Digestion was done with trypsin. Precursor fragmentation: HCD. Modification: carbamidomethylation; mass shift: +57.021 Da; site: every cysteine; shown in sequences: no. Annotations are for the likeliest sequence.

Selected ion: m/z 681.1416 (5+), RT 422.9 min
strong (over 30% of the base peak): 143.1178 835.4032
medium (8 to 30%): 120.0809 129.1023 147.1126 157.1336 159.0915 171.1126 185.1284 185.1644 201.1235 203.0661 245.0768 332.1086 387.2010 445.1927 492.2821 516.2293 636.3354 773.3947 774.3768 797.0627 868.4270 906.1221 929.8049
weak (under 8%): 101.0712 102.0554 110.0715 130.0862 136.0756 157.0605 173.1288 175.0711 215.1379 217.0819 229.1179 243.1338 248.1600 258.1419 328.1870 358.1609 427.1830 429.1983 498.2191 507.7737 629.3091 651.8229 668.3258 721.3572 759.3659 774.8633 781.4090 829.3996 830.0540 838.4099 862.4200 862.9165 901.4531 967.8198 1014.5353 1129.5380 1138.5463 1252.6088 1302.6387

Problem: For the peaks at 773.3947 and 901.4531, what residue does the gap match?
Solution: Spacing 128.0584 -> glutamine (Q), residue mass 128.0586.

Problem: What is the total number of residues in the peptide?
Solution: 31 amino acid residues.

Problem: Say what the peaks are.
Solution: Q immonium = 101.07, E immonium = 102.06, H immonium = 110.07, F immonium = 120.08, y1-H2O = 129.10, y1-NH3 = 130.09, a2 = 143.12, y1 = 147.11, internal LA-CO = 157.13, b2 = 171.11, internal LS-CO = 173.13, internal SD-CO = 175.07, internal LA = 185.13, internal LS = 201.12, internal SD = 203.07, internal EL-CO = 215.14, internal DE-CO = 217.08, internal DL = 229.12, internal EL = 243.13, internal DE = 245.08, y2 = 248.16, b3 = 258.14, internal LVD = 328.19, internal SDE = 332.11, internal DEL = 358.16, y7^2 = 387.20, internal DELA = 429.20, internal LSDE = 445.19, y4 = 492.28, y9^2 = 507.77, y6 = 636.34, b7-H2O = 668.33, y20^3 = 759.37, y7 = 773.39, b8-H2O = 781.41, y21^3 = 797.06, y15-H2O^2 = 829.40, y22^3 = 835.40, y15^2 = 838.41, y23^3 = 868.43, y8 = 901.45, y24^3 = 906.12, y25^3 = 929.80, y9 = 1014.54, y20-H2O^2 = 1129.54, y20^2 = 1138.55, y22^2 = 1252.61

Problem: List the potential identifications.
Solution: GLSDELALVDLDEDKLKGETMDLQHGSPFTK [99%]

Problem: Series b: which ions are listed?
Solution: b2 and b3.

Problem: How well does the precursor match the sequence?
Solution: The calculated m/z is 681.1414, so the error is +0.2 ppm.